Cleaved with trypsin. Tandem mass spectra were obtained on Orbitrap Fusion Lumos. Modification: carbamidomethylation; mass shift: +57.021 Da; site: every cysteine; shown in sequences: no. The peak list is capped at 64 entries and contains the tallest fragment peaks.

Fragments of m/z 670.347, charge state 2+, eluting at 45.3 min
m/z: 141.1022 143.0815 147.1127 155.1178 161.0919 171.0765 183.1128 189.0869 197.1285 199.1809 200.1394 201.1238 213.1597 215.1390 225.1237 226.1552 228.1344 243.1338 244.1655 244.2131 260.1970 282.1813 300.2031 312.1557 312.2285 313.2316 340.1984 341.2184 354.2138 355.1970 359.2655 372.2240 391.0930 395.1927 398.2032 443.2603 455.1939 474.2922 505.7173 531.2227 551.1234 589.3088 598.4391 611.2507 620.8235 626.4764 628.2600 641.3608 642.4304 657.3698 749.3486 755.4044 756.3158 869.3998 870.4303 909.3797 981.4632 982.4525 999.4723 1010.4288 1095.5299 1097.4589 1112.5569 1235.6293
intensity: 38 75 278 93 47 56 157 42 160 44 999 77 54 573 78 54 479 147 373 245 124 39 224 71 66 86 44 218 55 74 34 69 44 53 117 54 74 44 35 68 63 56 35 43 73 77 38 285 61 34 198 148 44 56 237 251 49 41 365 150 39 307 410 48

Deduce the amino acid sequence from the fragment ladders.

The precursor at m/z 670.347, charge 2+, has a neutral mass of 1338.679 Da.

y ladder as read from the C-terminus, with water plus a proton (19.018) as the base:
y1 147.1127: +128.0949 = K
y2 244.1655: +97.0528 = P
y3 372.2240: +128.0585 = Q
y4 443.2603: +71.0363 = A
y6 641.3608: +198.1005 = a gap that may be P + T (this step gives no order)
y7 755.4044: +114.0436 = N
y8 870.4303: +115.0259 = D
y9 999.4723: +129.0420 = E
y10 1112.5569: +113.0846 = L/I
The whole peptide (MH+) lies 227.13 above the last y ion, matching a gap that may be A + R, or L/I + N, or Q + V (this step gives no order)

Reading the b ions from the N-terminus, with a proton (1.007) as the start:
b2 228.1344: +227.1271 = a gap that may be A + R, or L/I + N, or Q + V (this step gives no order)
b3 341.2184: +113.0840 = L/I

Reading, N- to C-terminus: [227.1271]LEDN[198.1005]AQPK (unresolved stretches are given as masses). L stands for leucine or isoleucine, which have the same mass.

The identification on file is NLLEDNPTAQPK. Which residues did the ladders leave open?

- NL: calculated 227.127, observed 227.1271
- PT: calculated 198.100, observed 198.1005
Calculated mass 1338.678 Da; observed 1338.679 Da.

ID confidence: almost certain
Labelled peaks: 147.1127 is y1; 200.1394 is a2; 226.1552 is y2-H2O; 228.1344 is b2; 244.1655 is y2; 341.2184 is b3; 354.2138 is y3-H2O; 355.1970 is y3-NH3; 372.2240 is y3; 398.2032 is int. PTAQ; 443.2603 is y4; 641.3608 is y6; 755.4044 is y7; 870.4303 is y8; 981.4632 is y9-H2O; 982.4525 is y9-NH3; 999.4723 is y9; 1095.5299 is y10-NH3; 1112.5569 is y10
Probable second peptide in the scan: ELSTCCDDVLK [z=2] - 243.1338 is b2; 260.1970 is y2; 359.2655 is y3; 474.2922 is y4; 749.3486 is y6; 909.3797 is y7; 1010.4288 is y8; 1097.4589 is y9